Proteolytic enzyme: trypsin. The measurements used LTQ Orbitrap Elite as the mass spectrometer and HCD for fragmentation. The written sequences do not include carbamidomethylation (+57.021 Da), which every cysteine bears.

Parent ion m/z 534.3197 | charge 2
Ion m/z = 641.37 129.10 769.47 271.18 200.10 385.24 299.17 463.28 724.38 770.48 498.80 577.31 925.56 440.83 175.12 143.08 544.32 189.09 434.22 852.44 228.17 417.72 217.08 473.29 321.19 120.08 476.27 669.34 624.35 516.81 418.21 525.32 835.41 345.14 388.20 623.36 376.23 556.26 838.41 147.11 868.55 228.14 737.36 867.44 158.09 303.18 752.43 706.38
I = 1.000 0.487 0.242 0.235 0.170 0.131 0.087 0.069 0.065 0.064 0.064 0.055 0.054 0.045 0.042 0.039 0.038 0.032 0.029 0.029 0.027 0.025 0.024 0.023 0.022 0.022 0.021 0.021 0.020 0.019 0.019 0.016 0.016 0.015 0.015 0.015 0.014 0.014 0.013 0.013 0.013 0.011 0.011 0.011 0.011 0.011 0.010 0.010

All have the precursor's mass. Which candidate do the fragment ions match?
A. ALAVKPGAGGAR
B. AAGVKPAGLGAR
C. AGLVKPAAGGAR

Choice B, AAGVKPAGLGAR. Matched b and y ions stand at 3 for A, 15 for B and 3 for C.

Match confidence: very strong, 99%
Peaks accounted for: 641.37 y7; 769.47 y8; 271.18 a4; 200.10 b3; 385.24 y8^2+; 299.17 b4; 463.28 y10^2+; 498.80 y11^2+; 925.56 y10; 175.12 y1; 143.08 b2; 544.32 y6; 228.17 int(VK); 473.29 y5; 321.19 y7^2+; 624.35 y7-17; 868.55 y9; 228.14 int(AGV); 158.09 y1-17; 303.18 y3